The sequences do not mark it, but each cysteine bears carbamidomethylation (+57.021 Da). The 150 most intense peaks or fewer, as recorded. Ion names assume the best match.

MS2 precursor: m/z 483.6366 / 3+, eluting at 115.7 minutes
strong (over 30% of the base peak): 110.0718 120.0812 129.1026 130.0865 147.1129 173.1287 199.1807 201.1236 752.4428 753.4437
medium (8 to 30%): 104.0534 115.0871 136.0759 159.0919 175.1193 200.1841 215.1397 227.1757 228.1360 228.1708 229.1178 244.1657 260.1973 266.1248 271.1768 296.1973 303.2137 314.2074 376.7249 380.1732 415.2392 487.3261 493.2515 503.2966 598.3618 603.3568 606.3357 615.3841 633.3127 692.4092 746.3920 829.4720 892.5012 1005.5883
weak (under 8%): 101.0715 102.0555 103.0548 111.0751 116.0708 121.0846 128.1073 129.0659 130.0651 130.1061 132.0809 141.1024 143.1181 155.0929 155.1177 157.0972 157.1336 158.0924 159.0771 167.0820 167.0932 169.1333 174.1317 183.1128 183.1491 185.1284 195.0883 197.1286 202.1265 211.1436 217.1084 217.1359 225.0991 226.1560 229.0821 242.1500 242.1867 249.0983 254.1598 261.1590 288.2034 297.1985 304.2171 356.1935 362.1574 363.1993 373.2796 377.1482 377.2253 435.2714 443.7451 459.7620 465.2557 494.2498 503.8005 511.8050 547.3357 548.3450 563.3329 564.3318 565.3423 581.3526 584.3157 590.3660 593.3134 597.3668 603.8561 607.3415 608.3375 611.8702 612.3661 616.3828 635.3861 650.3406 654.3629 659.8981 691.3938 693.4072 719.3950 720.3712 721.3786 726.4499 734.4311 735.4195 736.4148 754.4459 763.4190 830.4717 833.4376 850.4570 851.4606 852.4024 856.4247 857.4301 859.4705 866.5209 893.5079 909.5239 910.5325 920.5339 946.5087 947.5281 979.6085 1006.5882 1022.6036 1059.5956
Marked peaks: 147.1129: y1+ +K, 260.1973: y2+ +L, 373.2796: y3+ +L, 487.3261: y4+ +N, 244.1657: y4++, 615.3841: y5+ +Q, 752.4428: y6+ +H, 376.7249: y6++, 909.5239: y7+ +R[+0.9840], 1022.6036: y8+ +L, 511.8050: y8++, 611.8702: y10++ +SI, 227.1757: b2+ +IL, 314.2074: b3+ +S, 129.1026: y1-H2O+, 130.0865: y1-NH3+, 242.1867: y2-H2O+, 598.3618: y5-NH3+, 735.4195: y6-NH3+, 892.5012: y7-NH3+, 1005.5883: y8-NH3+, 503.2966: y8-NH3++, 603.3568: y10-NH3++, 659.8981: y11-NH3++, 296.1973: b3-H2O+, 1059.5956: b9-NH3+, 199.1807: a2+, 356.1935: internal QNL, 493.2515: internal HQNL, 101.0715: Imm-Q, 110.0718: Imm-H, 111.0751: Imm-H iso1, 130.1061: y1-H2O+ iso1, 200.1841: a2+ iso1, 297.1985: b3-H2O+ iso1, 377.2253: y6++ iso1, 503.8005: y8-NH3++ iso1, 603.8561: y10-NH3++ iso1, 612.3661: y10++ iso1, 616.3828: y5+ iso1, 753.4437: y6+ iso1, 754.4459: y6+ iso2, 893.5079: y7-NH3+ iso1, 910.5325: y7+ iso1, 1006.5882: y8-NH3+ iso1
Suggested sequence: ILSILR[+0.9840]HQNLLK
How sure: 99%
Runners-up: nothing close
Formula: C66H117N19O17
Calculated mass: 1447.8875 Da
Mass error: +0.3 ppm
Intensity explained: 47%
Organism: Homo sapiens
Neutral mass: 1447.888 Da
Residues the ladder does not order: none

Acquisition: The sample material stems from Homo sapiens. The sample: material: colon mucosa biopsy (sigmoid); clinical group: healthy control; method: nanoLC C18, Q Exactive Plus, positive DDA, label-free. For digestion, trypsin was used. Fragmented using HCD.